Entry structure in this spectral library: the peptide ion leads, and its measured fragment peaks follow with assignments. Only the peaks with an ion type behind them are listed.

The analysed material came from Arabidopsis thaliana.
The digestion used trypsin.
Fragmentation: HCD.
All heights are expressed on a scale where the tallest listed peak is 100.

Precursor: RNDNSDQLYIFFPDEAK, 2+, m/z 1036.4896
200.138	6% y2-H2O
201.123	7% y2-NH3
213.087	21% int PD
218.149	22% y2
329.183	20% y3-H2O
342.132	28% int PDE
347.192	17% y3
360.154	9% int FPD
386.180	21% b3
413.166	27% int PDEA
462.216	8% y4
472.209	9% b8^2
553.749	25% b9^2
559.273	100% y5
610.296	9% b10^2
688.328	7% y6-H2O
702.281	47% b6
706.341	36% y6
830.336	20% b7
853.413	19% y7
943.423	46% b8
966.492	12% y8
1078.495	20% a9
1106.485	69% b9
1191.576	43% a10
1219.571	58% b10
1338.639	34% a11
1349.615	12% b11-NH3
1366.636	64% b11
1468.693	11% y12-NH3
1485.709	78% y12
1513.704	63% b12
1725.768	28% b14
1854.842	11% b15
Posterior probability: 0.99